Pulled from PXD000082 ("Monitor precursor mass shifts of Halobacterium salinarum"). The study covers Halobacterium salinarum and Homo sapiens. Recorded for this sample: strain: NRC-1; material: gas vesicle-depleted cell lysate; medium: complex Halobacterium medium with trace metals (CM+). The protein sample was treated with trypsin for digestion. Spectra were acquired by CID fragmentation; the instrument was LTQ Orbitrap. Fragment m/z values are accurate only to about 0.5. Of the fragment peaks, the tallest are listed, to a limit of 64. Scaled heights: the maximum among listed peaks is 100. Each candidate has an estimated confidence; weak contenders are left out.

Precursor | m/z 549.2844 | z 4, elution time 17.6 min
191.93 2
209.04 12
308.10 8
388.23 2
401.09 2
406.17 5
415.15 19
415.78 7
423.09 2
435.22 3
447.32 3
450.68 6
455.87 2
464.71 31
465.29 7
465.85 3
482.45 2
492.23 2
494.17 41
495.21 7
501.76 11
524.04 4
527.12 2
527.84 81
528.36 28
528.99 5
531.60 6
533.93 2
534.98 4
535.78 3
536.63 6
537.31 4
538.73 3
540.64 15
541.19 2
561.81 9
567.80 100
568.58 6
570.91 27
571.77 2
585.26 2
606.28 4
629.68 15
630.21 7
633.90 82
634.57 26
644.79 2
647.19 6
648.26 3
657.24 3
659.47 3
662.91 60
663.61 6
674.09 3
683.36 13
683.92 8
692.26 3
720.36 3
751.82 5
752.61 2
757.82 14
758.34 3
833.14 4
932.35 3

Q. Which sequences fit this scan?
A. AHVADPTHVPDAPGRPPNFAK
Est. probability: 99%

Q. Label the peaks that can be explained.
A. 567.80 is y16³⁺ | 633.90 is y12²⁺ | 527.84 is y10²⁺ | 662.91 is y19³⁺ | 494.17 is b5 | 464.71 is b9²⁺ | 570.91 is b11²⁺ | 415.15 is b8²⁺ or y7²⁺ | 540.64 is b16³⁺ | 629.68 is y18³⁺ | 683.36 is y13²⁺ or b14²⁺ | 209.04 is b2 | 501.76 is y14³⁺ | 561.81 is b11-H2O²⁺ or y16-H2O³⁺ | 308.10 is b3 | 495.21 is b5+i | 751.82 is y14²⁺ | 692.26 is b7 | 585.26 is y11²⁺